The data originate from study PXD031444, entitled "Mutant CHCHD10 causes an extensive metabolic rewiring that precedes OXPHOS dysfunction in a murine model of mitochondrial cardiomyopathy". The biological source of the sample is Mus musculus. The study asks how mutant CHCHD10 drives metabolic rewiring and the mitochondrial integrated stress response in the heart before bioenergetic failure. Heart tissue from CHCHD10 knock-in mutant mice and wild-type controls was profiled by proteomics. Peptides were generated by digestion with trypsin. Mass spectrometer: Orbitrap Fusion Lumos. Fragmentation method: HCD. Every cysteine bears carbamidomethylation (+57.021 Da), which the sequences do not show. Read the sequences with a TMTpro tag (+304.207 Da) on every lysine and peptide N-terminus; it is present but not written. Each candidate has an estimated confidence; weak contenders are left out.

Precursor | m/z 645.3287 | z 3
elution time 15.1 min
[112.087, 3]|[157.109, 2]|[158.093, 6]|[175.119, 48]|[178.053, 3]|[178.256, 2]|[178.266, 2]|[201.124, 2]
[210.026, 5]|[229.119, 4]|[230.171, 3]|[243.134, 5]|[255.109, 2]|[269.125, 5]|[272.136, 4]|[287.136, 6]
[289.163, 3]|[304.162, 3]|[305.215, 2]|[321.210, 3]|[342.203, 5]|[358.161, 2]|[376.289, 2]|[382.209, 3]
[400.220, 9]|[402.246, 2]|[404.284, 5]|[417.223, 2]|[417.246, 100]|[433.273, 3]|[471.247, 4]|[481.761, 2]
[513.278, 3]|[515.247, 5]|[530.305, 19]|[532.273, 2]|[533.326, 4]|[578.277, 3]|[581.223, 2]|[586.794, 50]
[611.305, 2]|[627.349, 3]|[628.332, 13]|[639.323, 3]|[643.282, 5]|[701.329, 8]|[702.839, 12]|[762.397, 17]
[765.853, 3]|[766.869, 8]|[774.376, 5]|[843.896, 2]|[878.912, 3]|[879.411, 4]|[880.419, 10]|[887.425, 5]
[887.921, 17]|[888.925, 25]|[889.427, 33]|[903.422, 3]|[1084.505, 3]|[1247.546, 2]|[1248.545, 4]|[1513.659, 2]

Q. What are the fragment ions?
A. 112.087: imm. R-NH3, 157.109: y1-H2O, 158.093: y1-NH3, 175.119: y1, 272.136: y2-NH3, 289.163: y2, 305.215: cleaved tag, 376.289: a1, 402.246: y3, 404.284: b1, 513.278: y4-NH3, 530.305: y4, 533.326: b2, 578.277: y10-NH3++, 586.794: y10++, 639.323: p-H2O+++, 701.329: y13++, 702.839: b11++, 762.397: b5, 765.853: y14++, 766.869: b12++, 774.376: y6, 1513.659: y14-NH3

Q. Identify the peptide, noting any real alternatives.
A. VEGGDAGNREDQINR
Confidence in the match: 0.99